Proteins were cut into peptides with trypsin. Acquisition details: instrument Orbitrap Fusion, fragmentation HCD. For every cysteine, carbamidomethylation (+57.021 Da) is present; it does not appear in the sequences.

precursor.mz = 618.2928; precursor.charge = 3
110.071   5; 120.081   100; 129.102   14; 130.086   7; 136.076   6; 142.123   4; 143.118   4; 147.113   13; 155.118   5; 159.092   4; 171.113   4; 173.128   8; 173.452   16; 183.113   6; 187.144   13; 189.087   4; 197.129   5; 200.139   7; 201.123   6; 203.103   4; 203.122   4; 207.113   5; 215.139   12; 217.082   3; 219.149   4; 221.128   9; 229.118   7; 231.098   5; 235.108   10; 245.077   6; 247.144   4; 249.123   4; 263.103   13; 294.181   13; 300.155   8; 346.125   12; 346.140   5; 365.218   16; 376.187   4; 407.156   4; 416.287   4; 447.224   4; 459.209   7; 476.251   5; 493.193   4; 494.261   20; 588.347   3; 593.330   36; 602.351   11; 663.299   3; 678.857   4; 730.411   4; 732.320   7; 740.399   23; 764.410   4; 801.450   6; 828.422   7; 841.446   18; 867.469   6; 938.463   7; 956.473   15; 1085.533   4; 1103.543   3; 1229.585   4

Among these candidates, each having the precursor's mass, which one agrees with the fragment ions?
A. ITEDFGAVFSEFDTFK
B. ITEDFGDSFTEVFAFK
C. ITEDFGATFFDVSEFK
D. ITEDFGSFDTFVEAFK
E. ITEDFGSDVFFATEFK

It's D: ITEDFGSFDTFVEAFK.

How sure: confident, 99%
Identified fragments: 147.113: y1 | 294.181: y2 | 365.218: y3 | 183.113: y3++ | 494.261: y4 | 593.330: y5 | 740.399: y6 | 841.446: y7 | 956.473: y8 | 1103.543: y9 | 215.139: b2 | 459.209: b4 | 663.299: b6 | 129.102: y1-H2O | 130.086: y1-NH3 | 476.251: y4-H2O | 938.463: y8-H2O | 1085.533: y9-H2O | 1229.585: y11-H2O | 197.129: b2-H2O | 732.320: b7-H2O | 187.144: a2 | 189.087: internal DT-CO | 201.123: internal VE-CO | 203.103: internal TE-CO | 207.113: internal SF-CO | 217.082: internal DT | 219.149: internal FV-CO | 221.128: internal TF-CO | 229.118: internal VE | 231.098: internal TE | 235.108: internal SF | 245.077: internal ED | 247.144: internal FV | 249.123: internal TF | 263.103: internal DF | 300.155: internal VEA | 346.125: internal TED | 376.187: internal FVE | 407.156: internal DFGS | 447.224: internal FVEA | 493.193: internal TEDF | 120.081: imm F
Probably mixed in: QVGLEVFVVHHEVAQAQGEIGVK, 4+, precursor 619.09. Ions: 416.287: y4 | 602.351: y6 | 730.411: y7 | 801.450: y8